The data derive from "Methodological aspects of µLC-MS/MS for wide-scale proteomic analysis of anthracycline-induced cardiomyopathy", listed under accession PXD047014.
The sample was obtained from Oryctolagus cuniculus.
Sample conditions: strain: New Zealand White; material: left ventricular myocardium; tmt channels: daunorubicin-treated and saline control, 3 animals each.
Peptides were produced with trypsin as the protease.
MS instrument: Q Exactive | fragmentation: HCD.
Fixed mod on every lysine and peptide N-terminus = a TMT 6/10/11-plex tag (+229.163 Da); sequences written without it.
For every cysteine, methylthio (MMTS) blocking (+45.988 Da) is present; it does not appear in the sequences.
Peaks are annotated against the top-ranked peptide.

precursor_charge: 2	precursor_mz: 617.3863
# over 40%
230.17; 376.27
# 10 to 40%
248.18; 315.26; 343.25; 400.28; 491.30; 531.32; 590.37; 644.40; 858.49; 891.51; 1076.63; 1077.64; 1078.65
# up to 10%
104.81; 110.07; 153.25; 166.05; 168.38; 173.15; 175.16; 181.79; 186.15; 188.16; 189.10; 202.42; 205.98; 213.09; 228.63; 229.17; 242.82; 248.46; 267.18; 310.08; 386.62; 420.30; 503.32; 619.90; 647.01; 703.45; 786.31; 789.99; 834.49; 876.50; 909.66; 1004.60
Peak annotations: 376.27 y(1) +K, 491.30 y(2) +D, 590.37 y(3) +V, 703.45 y(4) +I, 834.49 y(5) +M, 891.51 y(6) +G, 343.25 b(1) +L, 400.28 b(2) +G, 531.32 b(3) +M, 644.40 b(4) +I, 858.49 b(6) +VD, 315.26 a(1), 503.32 a(3), 230.17 whole tag
Candidates:
* LGMIVDK | 0.99
Chemical formula: C50[13C]8H102N10[15N]2O14S
Monoisotopic mass: 1232.7568 Da
Share of listed intensity explained: 63%
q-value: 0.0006
Protein: Calumenin (CALU, A0A5F9DCR4)
Neutral mass: 1232.758 Da